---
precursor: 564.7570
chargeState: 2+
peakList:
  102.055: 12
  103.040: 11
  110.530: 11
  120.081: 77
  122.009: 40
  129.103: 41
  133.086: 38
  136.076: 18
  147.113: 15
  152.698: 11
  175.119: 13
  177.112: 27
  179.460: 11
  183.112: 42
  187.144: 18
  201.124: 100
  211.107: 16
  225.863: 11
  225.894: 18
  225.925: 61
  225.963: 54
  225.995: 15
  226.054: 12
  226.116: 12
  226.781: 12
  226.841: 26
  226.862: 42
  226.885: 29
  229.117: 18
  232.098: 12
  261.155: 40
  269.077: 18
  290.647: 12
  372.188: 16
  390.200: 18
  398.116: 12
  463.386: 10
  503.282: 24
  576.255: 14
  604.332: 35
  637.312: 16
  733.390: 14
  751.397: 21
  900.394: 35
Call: EVC(+45.99)FTIENK
Conf.: 0.99
PTMs: methylthio (MMTS) blocking on C3; Mass error: +0.3 ppm; Matched intensity: 44%; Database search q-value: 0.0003; Protein: Staphylococcal nuclease domain-containing protein 1 (SND1, Q7KZF4); Neutral mass: 1127.499 Da; Order not shown by the fragments: E1-V2
Interpreted peaks:
102.055: a1
120.081: F immonium
129.103: y1-18
147.113: y1
201.124: a2
211.107: b2-18
229.117: b2
261.155: y2
372.188: y3-18
390.200: y3
503.282: y4
604.332: y5
733.390: y6-18
751.397: y6
900.394: y7

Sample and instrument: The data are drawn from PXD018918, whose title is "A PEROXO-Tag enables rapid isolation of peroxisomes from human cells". The sample analysed here came from Homo sapiens. Conditions of this sample: strain: HEK293T; material: peroxisome immunoprecipitate; extract: anti-HA immunoprecipitation (PEROXO-IP); pool: Control-PEROXO and HA-PEROXO cells combined, high pH fractionated. The proteins had been digested by trypsin. Instrument of acquisition: Q Exactive HF-X.